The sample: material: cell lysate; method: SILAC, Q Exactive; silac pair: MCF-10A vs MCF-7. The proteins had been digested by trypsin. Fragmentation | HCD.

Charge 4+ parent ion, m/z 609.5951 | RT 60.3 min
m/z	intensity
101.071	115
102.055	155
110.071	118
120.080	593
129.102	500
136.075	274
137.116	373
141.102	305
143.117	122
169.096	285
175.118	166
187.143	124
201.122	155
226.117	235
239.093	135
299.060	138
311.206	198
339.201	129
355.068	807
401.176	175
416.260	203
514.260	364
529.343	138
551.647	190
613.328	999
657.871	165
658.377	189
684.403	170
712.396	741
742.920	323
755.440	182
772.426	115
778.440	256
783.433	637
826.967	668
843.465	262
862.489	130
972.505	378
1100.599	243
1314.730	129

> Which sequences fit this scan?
{"REDLVVAPAGITLKEANEILQR": 0.99}

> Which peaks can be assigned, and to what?
101.071 imm. Q
102.055 imm. E
141.102 internal AP-CO
169.096 internal AP
175.118 y1
226.117 internal PAG
339.201 internal VAPA
401.176 b3
416.260 y3
514.260 b4
529.343 y4
551.647 y15+++
613.328 b5
657.871 y11++
658.377 y11++ M+1
684.403 a6
712.396 b6
742.920 y13++
755.440 a7
772.426 y6
778.440 y14++
783.433 b7
826.967 y15++
843.465 y7
862.489 y16++
972.505 y8
1100.599 y9
1314.730 y11